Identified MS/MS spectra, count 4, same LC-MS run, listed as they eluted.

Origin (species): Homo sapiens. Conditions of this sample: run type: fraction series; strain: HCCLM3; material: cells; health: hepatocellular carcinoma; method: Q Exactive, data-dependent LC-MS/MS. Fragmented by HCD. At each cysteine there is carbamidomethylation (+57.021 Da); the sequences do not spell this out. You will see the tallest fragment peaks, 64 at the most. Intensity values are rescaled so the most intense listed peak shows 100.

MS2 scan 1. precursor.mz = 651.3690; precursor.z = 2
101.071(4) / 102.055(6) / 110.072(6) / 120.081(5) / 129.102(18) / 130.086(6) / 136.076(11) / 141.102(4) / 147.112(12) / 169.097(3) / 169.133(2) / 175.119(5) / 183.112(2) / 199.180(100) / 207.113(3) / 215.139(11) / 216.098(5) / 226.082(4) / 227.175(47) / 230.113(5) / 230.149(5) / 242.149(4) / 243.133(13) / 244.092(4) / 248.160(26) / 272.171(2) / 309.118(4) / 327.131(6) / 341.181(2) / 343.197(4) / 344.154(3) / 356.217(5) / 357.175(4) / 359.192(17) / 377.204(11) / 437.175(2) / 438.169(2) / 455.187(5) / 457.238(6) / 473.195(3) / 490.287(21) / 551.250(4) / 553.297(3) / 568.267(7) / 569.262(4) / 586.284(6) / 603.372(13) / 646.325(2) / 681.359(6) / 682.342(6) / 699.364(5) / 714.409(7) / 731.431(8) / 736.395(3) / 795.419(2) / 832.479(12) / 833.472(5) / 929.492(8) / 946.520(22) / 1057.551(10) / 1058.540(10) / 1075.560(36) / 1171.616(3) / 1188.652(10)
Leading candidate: ILENTQLLETK - almost certain, 99%
Error: -0.3 ppm
Explained intensity: 84%
Protein match: C-Jun-amino-terminal kinase-interacting protein 4 (SPAG9, O60271)
Position in protein: 414-424
Organism: Homo sapiens
Observed mass: 1300.723 Da
Peak labels: 101.071 (imm Q) | 102.055 (imm E) | 129.102 (y1-H2O) | 130.086 (y1-NH3) | 147.112 (y1) | 199.180 (a2) | 215.139 (LE-CO internal) | 216.098 (NT internal) | 226.082 (EN-H2O internal) | 227.175 (b2) | 230.113 (TQ internal) | 230.149 (y2-H2O) | 242.149 (QL internal) | 243.133 (LE internal) | 244.092 (EN internal) | 248.160 (y2) | 343.197 (TQL internal) | 344.154 (NTQ internal) | 356.217 (b3) | 357.175 (LEN internal) | 359.192 (y3-H2O) | 377.204 (y3) | 457.238 (NTQL internal) | 473.195 (ENTQ internal) | 490.287 (y4) | 553.297 (b5-H2O) | 603.372 (y5) | 681.359 (b6-H2O) | 682.342 (b6-NH3) | 699.364 (b6) | 714.409 (y6-NH3) | 731.431 (y6) | 795.419 (b7-NH3) | 832.479 (y7) | 929.492 (y8-NH3) | 946.520 (y8) | 1057.551 (y9-H2O) | 1058.540 (y9-NH3) | 1075.560 (y9) | 1171.616 (y10-NH3) | 1188.652 (y10)

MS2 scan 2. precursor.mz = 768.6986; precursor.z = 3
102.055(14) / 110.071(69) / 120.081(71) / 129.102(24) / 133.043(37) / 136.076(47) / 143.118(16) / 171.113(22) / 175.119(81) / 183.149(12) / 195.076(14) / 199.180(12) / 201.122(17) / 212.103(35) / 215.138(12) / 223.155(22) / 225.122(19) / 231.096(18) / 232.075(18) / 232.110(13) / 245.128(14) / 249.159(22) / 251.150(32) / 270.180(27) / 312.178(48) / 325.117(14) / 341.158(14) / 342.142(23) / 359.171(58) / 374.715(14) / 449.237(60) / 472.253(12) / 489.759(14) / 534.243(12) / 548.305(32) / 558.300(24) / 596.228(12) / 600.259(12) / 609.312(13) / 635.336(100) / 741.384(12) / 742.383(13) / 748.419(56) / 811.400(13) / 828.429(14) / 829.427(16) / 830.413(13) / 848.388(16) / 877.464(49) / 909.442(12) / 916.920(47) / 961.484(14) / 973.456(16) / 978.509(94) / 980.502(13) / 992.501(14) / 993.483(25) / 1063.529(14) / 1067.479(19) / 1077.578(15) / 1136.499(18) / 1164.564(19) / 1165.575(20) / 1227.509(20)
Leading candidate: NPFIHLDDDCVTELSVHHR - almost certain, 99%
Error: -0.6 ppm
Explained intensity: 70%
Protein match: Maternal embryonic leucine zipper kinase (MELK, Q14680)
Position in protein: 277-295
Organism: Homo sapiens
Observed mass: 2303.074 Da
Peak labels: 102.055 (imm E) | 110.071 (imm H) | 120.081 (imm F) | 133.043 (imm C(cam)) | 175.119 (y1) | 195.076 (b2-NH3) | 201.122 (VT internal) | 212.103 (b2) | 223.155 (IH-CO internal) | 225.122 (y3 2+) | 231.096 (TE internal) | 245.128 (PF internal) | 251.150 (IH internal) | 312.178 (y2) | 341.158 (b3-H2O) | 342.142 (b3-NH3) | 359.171 (b3) | 374.715 (y6 2+) | 449.237 (y3) | 472.253 (b4) | 489.759 (y8 2+) | 534.243 (b9 2+) | 548.305 (y4) | 609.312 (b5) | 635.336 (y5) | 748.419 (y6) | 848.388 (y14 2+) | 877.464 (y7) | 916.920 (y15 2+) | 961.484 (y8-NH3) | 973.456 (y16 2+) | 978.509 (y8) | 1067.479 (b9) | 1077.578 (y9) | 1227.509 (b10)

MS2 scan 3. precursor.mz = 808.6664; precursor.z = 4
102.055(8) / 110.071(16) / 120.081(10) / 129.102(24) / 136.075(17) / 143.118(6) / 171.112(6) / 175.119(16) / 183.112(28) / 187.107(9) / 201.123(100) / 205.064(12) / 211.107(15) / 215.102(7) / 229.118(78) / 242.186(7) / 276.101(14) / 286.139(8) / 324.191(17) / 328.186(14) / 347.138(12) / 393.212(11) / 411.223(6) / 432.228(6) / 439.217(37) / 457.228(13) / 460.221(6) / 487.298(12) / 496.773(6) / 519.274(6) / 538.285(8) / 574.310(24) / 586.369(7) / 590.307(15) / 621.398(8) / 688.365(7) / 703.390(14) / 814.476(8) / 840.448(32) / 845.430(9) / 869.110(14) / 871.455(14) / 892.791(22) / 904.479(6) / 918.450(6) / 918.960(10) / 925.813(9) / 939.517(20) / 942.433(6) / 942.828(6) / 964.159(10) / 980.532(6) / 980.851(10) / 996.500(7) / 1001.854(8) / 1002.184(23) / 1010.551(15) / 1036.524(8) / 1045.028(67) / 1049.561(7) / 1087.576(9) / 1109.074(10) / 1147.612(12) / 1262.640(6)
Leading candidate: EVLDVAAGM(+15.99)IKPGVTTEEIDHAVHLACIAR - almost certain, 99%
Error: -1.9 ppm
Explained intensity: 76%
Protein match: Methionine aminopeptidase 1 (METAP1, P53582)
Position in protein: 148-177
Organism: Homo sapiens
Observed mass: 3230.636 Da
Peak labels: 102.055 (a1) | 110.071 (imm H) | 143.118 (VA-CO internal) | 171.112 (VA internal) | 175.119 (y1) | 187.107 (DV-CO internal) | 201.123 (a2) | 205.064 (GM(+15.99) internal) | 211.107 (b2-H2O) | 215.102 (DV internal) | 229.118 (b2) | 242.186 (IK internal) | 276.101 (AGM(+15.99) internal) | 286.139 (DVA internal) | 324.191 (b3-H2O) | 328.186 (VLD internal) | 347.138 (AAGM(+15.99) internal) | 439.217 (b4-H2O) | 457.228 (b4) | 519.274 (y4) | 538.285 (b5-H2O) | 574.310 (y10 2+) | 590.307 (y5) | 688.365 (y12 2+) | 703.390 (y6) | 840.448 (y7) | 845.430 (y23 3+) | 869.110 (y24 3+) | 892.791 (y25 3+) | 918.450 (y16 2+) | 925.813 (y26 3+) | 939.517 (y8) | 964.159 (y27 3+) | 996.500 (y18 2+) | 1001.854 (y28 3+) | 1002.184 (y28 3+ isotope) | 1010.551 (y9) | 1045.028 (y19 2+) | 1109.074 (y20 2+) | 1147.612 (y10) | 1262.640 (y11)

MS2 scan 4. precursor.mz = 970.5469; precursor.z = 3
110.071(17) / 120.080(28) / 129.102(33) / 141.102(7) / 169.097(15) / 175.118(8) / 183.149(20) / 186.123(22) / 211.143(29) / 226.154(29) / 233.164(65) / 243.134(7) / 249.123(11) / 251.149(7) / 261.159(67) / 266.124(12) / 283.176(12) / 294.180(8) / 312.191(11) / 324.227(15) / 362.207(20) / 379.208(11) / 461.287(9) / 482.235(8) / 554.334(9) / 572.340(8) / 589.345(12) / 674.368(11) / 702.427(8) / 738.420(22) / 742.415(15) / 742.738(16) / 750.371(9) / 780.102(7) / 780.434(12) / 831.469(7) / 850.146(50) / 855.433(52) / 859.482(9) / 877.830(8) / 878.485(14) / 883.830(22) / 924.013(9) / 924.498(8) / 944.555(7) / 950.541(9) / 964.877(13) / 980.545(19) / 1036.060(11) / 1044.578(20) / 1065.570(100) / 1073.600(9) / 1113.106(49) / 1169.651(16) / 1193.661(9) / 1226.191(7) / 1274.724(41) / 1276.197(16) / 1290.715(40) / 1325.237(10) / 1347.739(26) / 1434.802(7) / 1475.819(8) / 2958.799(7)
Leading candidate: IFTPLLHQIELEKPKPIPYIYGSRG - highly likely, 90%
Error: -0.9 ppm
Explained intensity: 63%
Protein match: Glucose-6-phosphate 1-dehydrogenase (G6PD, P11413)
Position in protein: 464-488
Organism: Homo sapiens
Observed mass: 2908.619 Da
Peak labels: 110.071 (imm H) | 120.080 (imm F) | 183.149 (PL-CO internal) | 211.143 (PL internal) | 226.154 (KP internal) | 233.164 (a2) | 243.134 (IE internal) | 249.123 (FT internal) | 251.149 (LH internal) | 261.159 (b2) | 266.124 (HQ internal) | 294.180 (TPL-H2O internal) | 312.191 (TPL internal) | 324.227 (PLL internal) | 362.207 (b3) | 379.208 (LHQ internal) | 461.287 (PLLH internal) | 554.334 (b5-H2O) | 572.340 (b5) | 589.345 (PLLHQ internal) | 674.368 (y12 2+) | 702.427 (PLLHQI internal) | 738.420 (y13 2+) | 850.146 (y22 3+) | 859.482 (y15 2+) | 883.830 (y23 3+) | 924.013 (y16 2+) | 950.541 (b8) | 964.877 (precursor-NH3 3+) | 980.545 (y17 2+) | 1036.060 (y18-NH3 2+) | 1044.578 (y18 2+) | 1113.106 (y19 2+) | 1169.651 (y20 2+) | 1226.191 (y21 2+) | 1274.724 (y22 2+) | 1325.237 (y23 2+) | 1347.739 (y12) | 1434.802 (b12) | 1475.819 (y13)